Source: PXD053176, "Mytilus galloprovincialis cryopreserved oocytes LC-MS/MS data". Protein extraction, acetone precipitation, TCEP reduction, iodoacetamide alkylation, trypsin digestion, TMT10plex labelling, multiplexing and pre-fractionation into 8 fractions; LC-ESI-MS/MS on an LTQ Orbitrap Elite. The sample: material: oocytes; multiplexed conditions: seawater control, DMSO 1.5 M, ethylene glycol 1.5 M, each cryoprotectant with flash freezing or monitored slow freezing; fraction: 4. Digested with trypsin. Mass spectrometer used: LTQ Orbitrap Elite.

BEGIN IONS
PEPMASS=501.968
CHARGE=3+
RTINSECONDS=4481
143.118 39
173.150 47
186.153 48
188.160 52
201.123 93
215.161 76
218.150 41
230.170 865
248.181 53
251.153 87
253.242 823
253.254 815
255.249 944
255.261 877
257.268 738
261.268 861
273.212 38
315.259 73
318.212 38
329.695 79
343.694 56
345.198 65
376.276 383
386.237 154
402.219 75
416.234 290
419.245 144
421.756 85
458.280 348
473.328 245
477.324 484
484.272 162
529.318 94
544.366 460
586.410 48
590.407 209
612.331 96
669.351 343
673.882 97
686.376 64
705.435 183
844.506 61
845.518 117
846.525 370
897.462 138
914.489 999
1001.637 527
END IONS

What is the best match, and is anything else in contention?
[+229.1629]-RDQGIDITK[+229.1629] - secure

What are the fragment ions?
cleaved tag 230.170, b(2)++ 251.153, b(4)++ 343.694, y(1)+ 376.276, y(2)+ 477.324, b(2)-NH3+ 484.272, y(3)+ 590.407, b(3)-NH3+ 612.331, b(4)-NH3+ 669.351, b(4)+ 686.376, y(4)+ 705.435, b(6)-NH3+ 897.462, b(6)+ 914.489

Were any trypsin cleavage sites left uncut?
No cut occurred after R1, so the count is 1.